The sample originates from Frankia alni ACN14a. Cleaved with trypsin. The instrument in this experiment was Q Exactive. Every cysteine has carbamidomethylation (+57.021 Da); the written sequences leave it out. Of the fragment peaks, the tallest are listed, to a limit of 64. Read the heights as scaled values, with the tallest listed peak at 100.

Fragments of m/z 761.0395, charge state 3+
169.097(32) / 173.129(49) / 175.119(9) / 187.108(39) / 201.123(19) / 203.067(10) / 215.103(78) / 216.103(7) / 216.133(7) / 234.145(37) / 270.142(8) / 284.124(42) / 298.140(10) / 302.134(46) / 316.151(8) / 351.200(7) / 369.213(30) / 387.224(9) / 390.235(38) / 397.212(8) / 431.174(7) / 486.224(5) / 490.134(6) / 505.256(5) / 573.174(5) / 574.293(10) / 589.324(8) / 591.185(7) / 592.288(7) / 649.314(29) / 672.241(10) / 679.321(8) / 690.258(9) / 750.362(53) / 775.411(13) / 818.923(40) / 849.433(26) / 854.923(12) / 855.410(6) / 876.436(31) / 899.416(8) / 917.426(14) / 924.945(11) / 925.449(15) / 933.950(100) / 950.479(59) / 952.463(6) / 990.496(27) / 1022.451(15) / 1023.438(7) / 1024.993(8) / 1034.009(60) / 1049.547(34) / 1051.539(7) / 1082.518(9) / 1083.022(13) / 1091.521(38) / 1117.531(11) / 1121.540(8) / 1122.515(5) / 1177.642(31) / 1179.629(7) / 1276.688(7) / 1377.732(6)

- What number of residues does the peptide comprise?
  23 residues in total.

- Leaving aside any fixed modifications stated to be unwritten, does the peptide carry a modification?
  No, nothing to report.

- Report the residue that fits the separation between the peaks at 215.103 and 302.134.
  The step is 87.031; serine (S) has residue mass 87.032 and matches it.

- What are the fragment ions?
  y2 = 234.15, y4 = 390.24, y6 = 592.29, y7 = 649.31, y8 = 750.36, y9 = 849.43, y10 = 950.48, y11 = 1049.55, y12 = 1177.64, y12++ = 589.32, y16++ = 775.41, y17++ = 818.92, y18++ = 876.44, y19++ = 933.95, y20++ = 990.50, y21++ = 1034.01, y22++ = 1091.52, b2 = 215.10, b3 = 302.13, y2-H2O = 216.13, y19-H2O++ = 924.95, y21-H2O++ = 1024.99, y22-H2O++ = 1082.52, b3-H2O = 284.12, b4-H2O = 397.21, a2 = 187.11, SI-CO internal = 173.13, SI internal = 201.12, DS internal = 203.07, DSI-H2O internal = 298.14, DSI internal = 316.15, DSID internal = 431.17, b2 isotope = 216.10, y19-H2O++ isotope = 925.45, y22-H2O++ isotope = 1083.02

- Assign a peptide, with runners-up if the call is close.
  {"VDSIDDSGDTVKVTVTGSDGVSK": "almost certain, 99%"}

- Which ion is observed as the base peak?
  The signal at m/z 933.950 is annotated y19++: the last 19 residues (DDSGDTVKVTVTGSDGVSK), charge 2+.